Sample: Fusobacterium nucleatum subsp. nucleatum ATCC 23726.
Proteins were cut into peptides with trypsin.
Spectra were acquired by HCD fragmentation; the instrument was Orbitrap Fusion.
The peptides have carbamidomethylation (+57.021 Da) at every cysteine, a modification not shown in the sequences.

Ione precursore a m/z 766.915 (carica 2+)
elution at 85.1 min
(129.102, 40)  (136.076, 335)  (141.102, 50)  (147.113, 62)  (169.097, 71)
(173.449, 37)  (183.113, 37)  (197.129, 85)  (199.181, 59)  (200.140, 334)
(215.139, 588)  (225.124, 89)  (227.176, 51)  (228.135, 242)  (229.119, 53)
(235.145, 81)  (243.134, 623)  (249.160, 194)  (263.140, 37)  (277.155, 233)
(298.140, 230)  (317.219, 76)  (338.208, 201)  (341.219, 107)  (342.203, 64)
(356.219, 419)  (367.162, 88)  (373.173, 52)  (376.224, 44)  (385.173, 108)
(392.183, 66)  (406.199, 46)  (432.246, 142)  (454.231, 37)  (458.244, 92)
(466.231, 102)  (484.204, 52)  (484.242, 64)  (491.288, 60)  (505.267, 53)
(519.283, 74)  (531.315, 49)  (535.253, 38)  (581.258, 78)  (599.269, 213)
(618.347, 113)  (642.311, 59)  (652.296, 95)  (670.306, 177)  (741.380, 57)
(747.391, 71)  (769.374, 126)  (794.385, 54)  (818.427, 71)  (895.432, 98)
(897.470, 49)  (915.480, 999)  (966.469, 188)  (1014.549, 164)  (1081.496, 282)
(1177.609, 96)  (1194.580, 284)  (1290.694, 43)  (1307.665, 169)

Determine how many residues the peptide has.
A total of 14 residues.

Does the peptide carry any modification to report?
No, none to report.

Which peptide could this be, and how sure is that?
EILYVPAESVDAVK, probability 0.99

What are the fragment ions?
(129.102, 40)[y1-H2O]  (136.076, 335)[imm Y]  (141.102, 50)[PA-CO internal]  (147.113, 62)[y1]  (169.097, 71)[PA internal]
(173.449, 37)[?]  (183.113, 37)[?]  (197.129, 85)[VP internal]  (199.181, 59)[IL-CO internal]  (200.140, 334)[?]
(215.139, 588)[a2]  (225.124, 89)[b2-H2O]  (227.176, 51)[IL internal]  (228.135, 242)[?]  (229.119, 53)[?]
(235.145, 81)[YV-CO internal]  (243.134, 623)[b2]  (249.160, 194)[LY-CO internal]  (263.140, 37)[YV internal]  (277.155, 233)[LY internal]
(298.140, 230)[PAE internal]  (317.219, 76)[y3]  (338.208, 201)[b3-H2O]  (341.219, 107)[?]  (342.203, 64)[?]
(356.219, 419)[b3]  (367.162, 88)[?]  (373.173, 52)[SVDA internal]  (376.224, 44)[LYV internal]  (385.173, 108)[PAES internal]
(392.183, 66)[?]  (406.199, 46)[?]  (432.246, 142)[y4]  (454.231, 37)[?]  (458.244, 92)[y9^2]
(466.231, 102)[?]  (484.204, 52)[?]  (484.242, 64)[PAESV internal]  (491.288, 60)[a4]  (505.267, 53)[?]
(519.283, 74)[b4]  (531.315, 49)[y5]  (535.253, 38)[?]  (581.258, 78)[?]  (599.269, 213)[PAESVD internal]
(618.347, 113)[b5]  (642.311, 59)[?]  (652.296, 95)[?]  (670.306, 177)[?]  (741.380, 57)[?]
(747.391, 71)[y7]  (769.374, 126)[?]  (794.385, 54)[?]  (818.427, 71)[y8]  (895.432, 98)[?]
(897.470, 49)[b8-H2O]  (915.480, 999)[b8]  (966.469, 188)[?]  (1014.549, 164)[y10]  (1081.496, 282)[?]
(1177.609, 96)[y11]  (1194.580, 284)[?]  (1290.694, 43)[y12]  (1307.665, 169)[?]
Looks chimeric with: NIIIDATNSSSMLR (2+), giving b2 228.135, b3 341.219, y7 794.385, y8 895.432, y9 966.469, y10 1081.496, y11 1194.580, y12 1307.665